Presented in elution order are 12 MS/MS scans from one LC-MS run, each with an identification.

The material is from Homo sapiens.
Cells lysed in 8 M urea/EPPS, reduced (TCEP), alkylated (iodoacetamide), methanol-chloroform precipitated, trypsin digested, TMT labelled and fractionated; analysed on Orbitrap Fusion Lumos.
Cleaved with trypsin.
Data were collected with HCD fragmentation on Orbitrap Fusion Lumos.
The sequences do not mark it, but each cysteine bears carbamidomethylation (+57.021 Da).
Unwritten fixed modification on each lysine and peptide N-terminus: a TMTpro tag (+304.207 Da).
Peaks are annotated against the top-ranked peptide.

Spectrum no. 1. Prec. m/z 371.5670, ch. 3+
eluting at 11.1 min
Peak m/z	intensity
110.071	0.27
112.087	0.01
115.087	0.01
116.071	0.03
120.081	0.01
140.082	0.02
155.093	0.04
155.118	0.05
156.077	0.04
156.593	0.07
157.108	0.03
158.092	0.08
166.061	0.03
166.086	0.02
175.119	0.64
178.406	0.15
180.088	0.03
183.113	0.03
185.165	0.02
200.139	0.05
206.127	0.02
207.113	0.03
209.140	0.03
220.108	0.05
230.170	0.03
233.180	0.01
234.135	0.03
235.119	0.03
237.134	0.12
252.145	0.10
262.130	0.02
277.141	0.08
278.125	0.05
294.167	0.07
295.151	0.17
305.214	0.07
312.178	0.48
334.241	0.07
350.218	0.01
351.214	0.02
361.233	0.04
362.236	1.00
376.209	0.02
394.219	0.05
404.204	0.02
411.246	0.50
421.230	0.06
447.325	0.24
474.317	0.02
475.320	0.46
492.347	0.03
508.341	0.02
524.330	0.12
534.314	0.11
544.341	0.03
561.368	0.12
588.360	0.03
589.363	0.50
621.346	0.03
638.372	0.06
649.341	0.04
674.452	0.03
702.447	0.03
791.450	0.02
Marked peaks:
b1 362.236
y1 175.119
b3 589.363
y3 411.246
y2 312.178
b2 475.320
immonium H 110.071
a2 447.325
y2-NH3 295.151
internal-VH 237.134
y4 524.330
a3 561.368
y1-NH3 158.092
y2-H2O 294.167
whole tag 305.214
a1 334.241
y2²⁺ 156.593
y5 638.372
y3-NH3 394.219
y5-NH3 621.346
y1-H2O 157.108
internal-VH-CO 209.140
a4 674.452
b4 702.447
y3²⁺ 206.127
immonium R-NH3 112.087
internal-IVH 350.218
Match: GLNIVHR
Chance of being right: 99%

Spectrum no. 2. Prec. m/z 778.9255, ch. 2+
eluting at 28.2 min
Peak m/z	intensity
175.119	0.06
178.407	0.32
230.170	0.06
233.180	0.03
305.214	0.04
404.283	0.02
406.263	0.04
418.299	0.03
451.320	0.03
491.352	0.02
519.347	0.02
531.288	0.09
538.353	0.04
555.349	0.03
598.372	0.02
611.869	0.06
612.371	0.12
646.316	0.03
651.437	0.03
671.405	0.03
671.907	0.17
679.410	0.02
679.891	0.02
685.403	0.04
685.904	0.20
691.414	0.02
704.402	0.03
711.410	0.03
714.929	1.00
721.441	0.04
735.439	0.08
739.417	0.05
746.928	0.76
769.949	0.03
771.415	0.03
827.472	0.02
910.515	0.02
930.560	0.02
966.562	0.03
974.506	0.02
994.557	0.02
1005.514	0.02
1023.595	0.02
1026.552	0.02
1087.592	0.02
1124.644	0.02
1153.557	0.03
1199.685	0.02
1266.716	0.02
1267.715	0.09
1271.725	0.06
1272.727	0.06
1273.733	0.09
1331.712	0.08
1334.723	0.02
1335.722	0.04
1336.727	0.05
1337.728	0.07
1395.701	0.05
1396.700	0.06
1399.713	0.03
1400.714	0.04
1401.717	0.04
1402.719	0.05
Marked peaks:
precursor-CH4SO²⁺ 746.928
y1 175.119
whole tag 305.214
b1 406.263
a6 966.562
y7-CH4SO 827.472
y8-CH4SO 974.506
a2 491.352
y9-CH4SO 1087.592
b6 994.557
b2 519.347
b6-CH4SO 930.560
Match: TLM[Oxidation]NTIM[Oxidation]QLR
Chance of being right: 90%

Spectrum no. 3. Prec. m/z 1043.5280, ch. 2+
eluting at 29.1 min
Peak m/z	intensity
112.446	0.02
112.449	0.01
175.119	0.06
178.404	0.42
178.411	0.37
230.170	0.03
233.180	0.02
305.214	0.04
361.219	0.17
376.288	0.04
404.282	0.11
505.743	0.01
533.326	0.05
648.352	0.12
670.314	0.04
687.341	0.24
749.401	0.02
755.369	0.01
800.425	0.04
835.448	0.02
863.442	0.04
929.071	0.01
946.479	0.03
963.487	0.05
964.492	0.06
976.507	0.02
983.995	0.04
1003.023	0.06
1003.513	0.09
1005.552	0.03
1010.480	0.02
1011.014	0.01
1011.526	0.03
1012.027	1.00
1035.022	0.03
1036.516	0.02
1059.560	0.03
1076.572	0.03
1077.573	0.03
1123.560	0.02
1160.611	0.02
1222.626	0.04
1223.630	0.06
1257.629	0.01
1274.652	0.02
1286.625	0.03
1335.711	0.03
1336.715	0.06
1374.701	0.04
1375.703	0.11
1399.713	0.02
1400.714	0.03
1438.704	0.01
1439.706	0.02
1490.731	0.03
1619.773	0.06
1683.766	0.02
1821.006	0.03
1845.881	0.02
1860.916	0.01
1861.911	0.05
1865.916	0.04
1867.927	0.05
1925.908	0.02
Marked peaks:
y6 687.341
y3 361.219
b3 648.352
b1 404.282
y1 175.119
y8 isotope 964.492
b2 533.326
y8 963.487
a1 376.288
y12-CH4SO 1374.701
y6-NH3 670.314
whole tag 305.214
b5 863.442
y7 800.425
b8-CH4SO 1222.626
b6-CH4SO 946.479
y9 isotope 1077.573
b8 1286.625
b7-CH4SO 1059.560
y9 1076.572
b9-CH4SO 1335.711
precursor-CH4SO²⁺ 1011.526
a5 835.448
b4 749.401
y12 isotope 1439.706
b6 1010.480
b9 1399.713
b7 1123.560
y12 1438.704
Match: VEDTNM[Oxidation]IYIPNDSVR
Chance of being right: 99%

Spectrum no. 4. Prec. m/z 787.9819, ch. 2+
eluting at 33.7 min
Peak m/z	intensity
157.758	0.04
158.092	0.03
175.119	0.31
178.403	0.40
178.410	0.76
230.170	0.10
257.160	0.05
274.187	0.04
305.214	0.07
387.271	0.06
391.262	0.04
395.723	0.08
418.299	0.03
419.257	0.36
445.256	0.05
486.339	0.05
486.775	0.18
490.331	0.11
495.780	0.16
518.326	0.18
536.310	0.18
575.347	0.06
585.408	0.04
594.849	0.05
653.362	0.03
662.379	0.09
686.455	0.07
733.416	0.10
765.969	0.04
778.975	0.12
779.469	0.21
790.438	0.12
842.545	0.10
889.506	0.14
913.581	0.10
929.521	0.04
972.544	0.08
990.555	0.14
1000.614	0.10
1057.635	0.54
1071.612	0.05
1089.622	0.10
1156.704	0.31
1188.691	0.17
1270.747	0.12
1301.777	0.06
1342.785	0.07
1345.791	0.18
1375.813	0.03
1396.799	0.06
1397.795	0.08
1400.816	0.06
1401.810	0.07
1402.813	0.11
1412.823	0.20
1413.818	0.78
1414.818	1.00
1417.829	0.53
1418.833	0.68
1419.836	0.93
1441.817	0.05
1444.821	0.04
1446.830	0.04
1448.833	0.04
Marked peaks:
y11 1057.635
b1 419.257
y1 175.119
y12 1156.704
precursor-NH3²⁺ 779.469
b2 518.326
b10 1188.691
b8 990.555
b7 889.506
precursor-H2O²⁺ 778.975
b6 790.438
a2 490.331
y9 913.581
y8 842.545
b9 1089.622
y10 1000.614
b5 733.416
b4 662.379
b8-H2O 972.544
whole tag 305.214
y6 686.455
b3 575.347
y3 387.271
b11 1301.777
y2-NH3 257.160
b9-H2O 1071.612
y4 486.339
y5 585.408
y2 274.187
a1 391.262
y1-NH3 158.092
Match: NVGSAGVTVVIVR
Chance of being right: 99%

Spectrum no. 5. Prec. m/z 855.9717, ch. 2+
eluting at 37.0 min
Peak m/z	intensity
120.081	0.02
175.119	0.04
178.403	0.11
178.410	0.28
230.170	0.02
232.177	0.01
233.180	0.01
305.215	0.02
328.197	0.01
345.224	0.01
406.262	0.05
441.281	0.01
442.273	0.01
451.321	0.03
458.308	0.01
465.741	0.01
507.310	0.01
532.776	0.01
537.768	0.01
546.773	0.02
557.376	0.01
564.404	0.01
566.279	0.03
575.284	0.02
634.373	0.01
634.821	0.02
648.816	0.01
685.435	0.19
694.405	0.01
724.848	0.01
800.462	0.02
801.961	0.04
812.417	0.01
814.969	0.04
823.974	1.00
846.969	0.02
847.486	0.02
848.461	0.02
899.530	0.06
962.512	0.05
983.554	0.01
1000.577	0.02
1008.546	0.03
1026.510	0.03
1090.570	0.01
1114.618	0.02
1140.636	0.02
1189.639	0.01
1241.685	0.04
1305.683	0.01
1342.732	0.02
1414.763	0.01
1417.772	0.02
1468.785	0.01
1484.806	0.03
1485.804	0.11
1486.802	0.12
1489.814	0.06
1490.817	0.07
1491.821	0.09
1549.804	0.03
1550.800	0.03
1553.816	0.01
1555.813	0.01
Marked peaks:
precursor-CH4SO²⁺ 823.974
y6 685.435
y8 899.530
b1 406.262
b7-CH4SO 962.512
y12-CH4SO 1241.685
y1 175.119
b7 1026.510
y9 1000.577
y11-CH4SO 1140.636
precursor-H2O²⁺ 846.969
whole tag 305.215
b6-CH4SO 847.486
y7 800.462
y3 345.224
y9-NH3 983.554
b2 507.310
b9-CH4SO 1189.639
y12 1305.683
b8-CH4SO 1090.570
y3-NH3 328.197
y5 557.376
y4 458.308
y4-NH3 441.281
b5 812.417
Match: TTGM[Oxidation]TVDQVLGIR
Chance of being right: 99%

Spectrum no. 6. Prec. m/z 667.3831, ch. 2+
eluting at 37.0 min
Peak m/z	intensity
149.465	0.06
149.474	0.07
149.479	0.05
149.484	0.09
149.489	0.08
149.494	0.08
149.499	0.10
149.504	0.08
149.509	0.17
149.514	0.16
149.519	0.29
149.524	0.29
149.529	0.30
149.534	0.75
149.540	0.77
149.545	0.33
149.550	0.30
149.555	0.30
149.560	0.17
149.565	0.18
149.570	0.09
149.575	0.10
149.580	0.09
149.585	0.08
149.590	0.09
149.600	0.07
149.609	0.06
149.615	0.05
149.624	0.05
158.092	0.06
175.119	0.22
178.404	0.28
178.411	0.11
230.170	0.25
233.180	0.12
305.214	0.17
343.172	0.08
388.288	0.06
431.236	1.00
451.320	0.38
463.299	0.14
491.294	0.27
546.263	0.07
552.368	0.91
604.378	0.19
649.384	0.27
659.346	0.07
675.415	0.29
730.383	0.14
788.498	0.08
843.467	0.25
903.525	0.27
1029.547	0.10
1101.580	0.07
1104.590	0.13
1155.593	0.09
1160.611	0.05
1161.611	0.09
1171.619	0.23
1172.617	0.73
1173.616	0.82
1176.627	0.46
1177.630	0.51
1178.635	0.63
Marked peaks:
y4 431.236
b3 675.415
b5 903.525
b1 491.294
y8 843.467
y1 175.119
b2 604.378
whole tag 305.214
a1 463.299
y7 730.383
y3-NH3 343.172
b4 788.498
y6 659.346
y5 546.263
y1-NH3 158.092
Match: WLAIDANAR
Chance of being right: 99%

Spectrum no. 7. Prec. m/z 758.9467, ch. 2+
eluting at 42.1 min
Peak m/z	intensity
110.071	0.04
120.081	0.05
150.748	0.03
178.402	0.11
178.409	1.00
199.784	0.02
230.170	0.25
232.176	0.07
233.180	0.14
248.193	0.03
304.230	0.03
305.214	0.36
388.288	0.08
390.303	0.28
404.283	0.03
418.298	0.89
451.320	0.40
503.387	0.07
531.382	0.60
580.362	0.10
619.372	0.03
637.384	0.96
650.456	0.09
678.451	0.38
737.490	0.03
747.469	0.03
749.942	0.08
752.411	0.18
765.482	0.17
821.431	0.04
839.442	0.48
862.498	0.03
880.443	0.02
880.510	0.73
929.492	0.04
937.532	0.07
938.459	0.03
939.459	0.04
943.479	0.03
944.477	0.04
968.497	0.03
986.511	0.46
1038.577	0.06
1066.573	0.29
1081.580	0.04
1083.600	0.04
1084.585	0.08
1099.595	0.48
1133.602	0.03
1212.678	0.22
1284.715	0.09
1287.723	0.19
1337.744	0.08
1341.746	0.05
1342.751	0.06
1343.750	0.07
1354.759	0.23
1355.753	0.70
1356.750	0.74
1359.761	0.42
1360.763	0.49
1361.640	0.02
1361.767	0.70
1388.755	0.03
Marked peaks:
y3 637.384
b1 418.298
b5 880.510
b2 531.382
y5 839.442
y7 1099.595
y6 986.511
y1 451.320
b3 678.451
whole tag 305.214
b7 1066.573
a1 390.303
y4 752.411
b4 765.482
y2 580.362
a3 650.456
precursor-H2O²⁺ 749.942
a2 503.387
b6 937.532
a7 1038.577
immonium F 120.081
y7-H2O 1081.580
y5-H2O 821.431
y6-H2O 968.497
b5-H2O 862.498
y3-H2O 619.372
b4-H2O 747.469
a4 737.490
Match: LLFSDGEK
Chance of being right: 99%

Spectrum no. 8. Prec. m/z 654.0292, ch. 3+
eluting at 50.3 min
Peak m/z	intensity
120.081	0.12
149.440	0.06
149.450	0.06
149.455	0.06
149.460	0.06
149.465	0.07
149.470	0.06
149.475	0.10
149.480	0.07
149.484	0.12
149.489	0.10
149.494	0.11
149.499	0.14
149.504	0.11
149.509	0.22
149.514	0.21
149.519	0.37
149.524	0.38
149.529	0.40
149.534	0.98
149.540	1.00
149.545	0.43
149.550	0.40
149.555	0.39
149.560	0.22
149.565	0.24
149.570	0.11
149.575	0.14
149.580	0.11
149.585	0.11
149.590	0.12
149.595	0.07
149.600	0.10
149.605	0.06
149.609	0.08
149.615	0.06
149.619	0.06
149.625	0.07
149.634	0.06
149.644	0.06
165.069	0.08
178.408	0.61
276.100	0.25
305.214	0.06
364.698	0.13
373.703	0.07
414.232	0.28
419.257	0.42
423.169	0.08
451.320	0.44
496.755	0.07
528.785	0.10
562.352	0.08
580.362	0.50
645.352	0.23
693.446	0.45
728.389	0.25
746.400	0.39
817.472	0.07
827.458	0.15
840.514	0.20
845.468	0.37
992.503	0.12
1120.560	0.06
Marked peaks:
y2 580.362
y3 693.446
y1 451.320
b1 419.257
b4 746.400
b5 845.468
b4-H2O 728.389
b3 645.352
y4 840.514
b5-H2O 827.458
immonium F 120.081
b6 992.503
internal-M[Oxidation]QF 423.169
y2-H2O 562.352
a5 817.472
b7 1120.560
whole tag 305.214
Match: NPETVM[Oxidation]QFLEK
Chance of being right: 99%

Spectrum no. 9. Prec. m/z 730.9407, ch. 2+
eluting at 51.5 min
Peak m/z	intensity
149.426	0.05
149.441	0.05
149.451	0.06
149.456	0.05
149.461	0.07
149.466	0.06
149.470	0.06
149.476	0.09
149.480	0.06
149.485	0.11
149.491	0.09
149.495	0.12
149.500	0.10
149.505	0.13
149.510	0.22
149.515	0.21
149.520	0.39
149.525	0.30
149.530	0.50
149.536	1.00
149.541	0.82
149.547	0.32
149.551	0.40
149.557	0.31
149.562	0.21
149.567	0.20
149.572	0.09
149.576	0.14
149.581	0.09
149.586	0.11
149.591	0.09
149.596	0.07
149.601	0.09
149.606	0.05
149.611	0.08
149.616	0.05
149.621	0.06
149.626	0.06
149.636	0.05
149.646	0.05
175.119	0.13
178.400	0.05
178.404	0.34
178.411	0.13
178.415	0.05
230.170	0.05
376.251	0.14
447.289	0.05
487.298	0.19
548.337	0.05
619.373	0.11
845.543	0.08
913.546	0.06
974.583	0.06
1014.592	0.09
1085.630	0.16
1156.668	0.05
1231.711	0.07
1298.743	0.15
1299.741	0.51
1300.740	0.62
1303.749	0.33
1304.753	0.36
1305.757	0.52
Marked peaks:
y5 487.298
y11 1085.630
b1 376.251
y1 175.119
b4 619.373
y10 1014.592
b6 845.543
b7 974.583
y9 913.546
b3 548.337
b2 447.289
Match: AATALLEAGLAR
Chance of being right: 90%

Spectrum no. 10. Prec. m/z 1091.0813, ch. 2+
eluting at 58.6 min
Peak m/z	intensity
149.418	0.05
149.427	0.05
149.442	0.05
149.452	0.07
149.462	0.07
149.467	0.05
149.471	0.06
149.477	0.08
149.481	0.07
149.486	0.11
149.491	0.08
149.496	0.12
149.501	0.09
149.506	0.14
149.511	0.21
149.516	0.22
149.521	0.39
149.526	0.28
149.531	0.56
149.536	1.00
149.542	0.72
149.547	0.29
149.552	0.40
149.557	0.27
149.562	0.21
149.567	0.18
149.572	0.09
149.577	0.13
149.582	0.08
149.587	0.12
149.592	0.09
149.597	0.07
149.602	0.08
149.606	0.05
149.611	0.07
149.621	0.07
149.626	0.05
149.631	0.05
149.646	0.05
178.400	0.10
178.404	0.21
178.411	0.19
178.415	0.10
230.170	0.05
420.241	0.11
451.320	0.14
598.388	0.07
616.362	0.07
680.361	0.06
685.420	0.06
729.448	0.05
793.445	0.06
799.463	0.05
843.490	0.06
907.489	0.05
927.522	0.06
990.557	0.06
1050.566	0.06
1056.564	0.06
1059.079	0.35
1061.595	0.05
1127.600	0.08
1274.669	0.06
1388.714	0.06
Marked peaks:
precursor-CH4SO²⁺ 1059.079
y1 451.320
b1 420.241
y7 1127.600
b3-CH4SO 616.362
y2 598.388
y6 1056.564
b5-CH4SO 843.490
y9 1388.714
y5 927.522
y3 685.420
y8 1274.669
b3 680.361
b6-CH4SO 990.557
b4 793.445
y4 799.463
b5 907.489
b4-CH4SO 729.448
b7-CH4SO 1061.595
Match: DM[Oxidation]ILNFAEQNSFK
Chance of being right: 90%

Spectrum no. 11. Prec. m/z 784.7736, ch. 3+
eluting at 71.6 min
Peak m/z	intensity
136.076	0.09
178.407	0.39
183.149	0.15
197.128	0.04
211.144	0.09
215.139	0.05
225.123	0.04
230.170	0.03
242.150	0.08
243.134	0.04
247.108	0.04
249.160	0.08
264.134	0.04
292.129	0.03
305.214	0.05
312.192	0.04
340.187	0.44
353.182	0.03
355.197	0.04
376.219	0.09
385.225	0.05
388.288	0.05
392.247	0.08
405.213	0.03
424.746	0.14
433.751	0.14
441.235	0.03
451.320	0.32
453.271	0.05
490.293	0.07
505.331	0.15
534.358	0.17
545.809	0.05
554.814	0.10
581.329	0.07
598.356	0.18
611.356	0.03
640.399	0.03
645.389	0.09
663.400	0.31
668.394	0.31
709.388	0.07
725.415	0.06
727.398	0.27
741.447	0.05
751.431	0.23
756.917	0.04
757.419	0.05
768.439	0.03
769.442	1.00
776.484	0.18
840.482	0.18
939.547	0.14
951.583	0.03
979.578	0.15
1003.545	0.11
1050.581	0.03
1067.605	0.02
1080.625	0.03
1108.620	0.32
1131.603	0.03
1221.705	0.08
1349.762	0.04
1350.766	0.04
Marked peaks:
b4 769.442
internal-PLE 340.187
b7 1108.620
y1 451.320
b3 668.394
y3-CH4SO 663.400
y3 727.398
b4-H2O 751.431
y2 598.356
y4-CH4SO 776.484
y4 840.482
y2-CH4SO 534.358
b6 979.578
b2 505.331
internal-PL-CO 183.149
y5-CH4SO 939.547
y5 1003.545
immonium Y 136.076
internal-PL 211.144
b8 1221.705
b1 392.247
internal-LQ 242.150
y2-NH3 581.329
y3-H2O 709.388
internal-LE-CO 215.139
internal-PLEL 453.271
a4 741.447
whole tag 305.214
internal-LE 243.134
internal-QY-CO 264.134
internal-TPL 312.192
b9 isotope 1350.766
internal-LE-H2O 225.123
y3-H2O²⁺ 355.197
b9 1349.762
internal-LQY 405.213
internal-TPLE 441.235
internal-QY 292.129
a3 640.399
a7 1080.625
a6 951.583
y6 1131.603
y6-CH4SO 1067.605
Match: SIYTPLELQYIEM[Oxidation]K
Chance of being right: 99%

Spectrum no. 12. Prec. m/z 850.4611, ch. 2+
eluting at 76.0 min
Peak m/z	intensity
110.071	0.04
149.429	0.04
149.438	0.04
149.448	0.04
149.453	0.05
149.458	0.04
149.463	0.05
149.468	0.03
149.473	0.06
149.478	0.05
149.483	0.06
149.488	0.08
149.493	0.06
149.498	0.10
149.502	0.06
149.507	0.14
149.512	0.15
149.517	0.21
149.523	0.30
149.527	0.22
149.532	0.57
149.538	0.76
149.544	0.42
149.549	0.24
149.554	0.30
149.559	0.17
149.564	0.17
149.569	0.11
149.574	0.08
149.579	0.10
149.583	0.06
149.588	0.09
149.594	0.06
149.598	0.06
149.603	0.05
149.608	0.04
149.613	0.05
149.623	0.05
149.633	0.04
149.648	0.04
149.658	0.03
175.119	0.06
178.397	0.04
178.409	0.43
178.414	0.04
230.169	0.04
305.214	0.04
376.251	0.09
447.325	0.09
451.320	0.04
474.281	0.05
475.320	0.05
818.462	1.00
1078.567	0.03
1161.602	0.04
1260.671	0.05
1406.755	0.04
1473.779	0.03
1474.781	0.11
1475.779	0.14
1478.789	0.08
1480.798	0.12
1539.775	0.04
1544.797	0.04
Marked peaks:
precursor-CH4SO²⁺ 818.462
b1 376.251
a2 447.325
y1 175.119
y10-CH4SO 1260.671
b2 475.320
y3 474.281
whole tag 305.214
y9-CH4SO 1161.602
y8 1078.567
Match: AVM[Oxidation]QVFTEWLR
Chance of being right: 90%